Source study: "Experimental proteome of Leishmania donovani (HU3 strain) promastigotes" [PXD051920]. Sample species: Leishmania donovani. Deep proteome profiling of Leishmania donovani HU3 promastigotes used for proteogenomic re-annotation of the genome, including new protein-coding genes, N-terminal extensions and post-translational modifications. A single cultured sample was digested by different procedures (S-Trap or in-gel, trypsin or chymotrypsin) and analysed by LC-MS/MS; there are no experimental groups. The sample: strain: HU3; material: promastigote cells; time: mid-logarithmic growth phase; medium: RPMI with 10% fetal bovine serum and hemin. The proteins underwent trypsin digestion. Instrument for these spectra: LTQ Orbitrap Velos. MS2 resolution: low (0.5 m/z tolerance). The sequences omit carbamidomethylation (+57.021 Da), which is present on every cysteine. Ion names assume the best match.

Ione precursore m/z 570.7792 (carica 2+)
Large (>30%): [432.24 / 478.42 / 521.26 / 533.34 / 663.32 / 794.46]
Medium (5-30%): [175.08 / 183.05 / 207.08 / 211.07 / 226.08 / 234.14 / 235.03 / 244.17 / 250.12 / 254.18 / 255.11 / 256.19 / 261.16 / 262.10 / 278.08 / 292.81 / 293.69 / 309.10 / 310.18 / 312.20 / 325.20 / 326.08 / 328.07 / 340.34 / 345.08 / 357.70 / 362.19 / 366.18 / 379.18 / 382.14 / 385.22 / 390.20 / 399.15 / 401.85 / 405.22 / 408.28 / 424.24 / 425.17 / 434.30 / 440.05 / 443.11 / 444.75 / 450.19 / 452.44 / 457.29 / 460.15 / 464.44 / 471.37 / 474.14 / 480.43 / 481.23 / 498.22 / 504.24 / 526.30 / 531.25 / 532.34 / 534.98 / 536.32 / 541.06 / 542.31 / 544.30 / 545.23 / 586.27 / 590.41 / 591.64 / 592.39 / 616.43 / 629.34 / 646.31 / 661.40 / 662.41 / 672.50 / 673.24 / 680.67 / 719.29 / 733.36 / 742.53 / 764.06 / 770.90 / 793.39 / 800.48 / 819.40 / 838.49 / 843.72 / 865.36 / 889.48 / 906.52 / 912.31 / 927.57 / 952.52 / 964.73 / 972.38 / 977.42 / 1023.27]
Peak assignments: y1+ (175.08), y3+ (390.20), y4+ (521.26), y5+ (592.39), y6+ (663.32), y8+ (819.40), y9+ (906.52), y10+ (977.42), b4+ (379.18), b5+ (478.42), y4-NH3+ (504.24), y6-NH3+ (646.31), y9-NH3+ (889.48), b6-H2O+ (531.25), b8-H2O+ (733.36), a2+ (207.08)
Putative IDs:
1) YASGVAAMSQR, probability 0.99
Formula: C47H77N15O16S | Monoisotopic mass: 1139.5393 Da | Intensity explained: 26% | Bonds covered: 9 of 10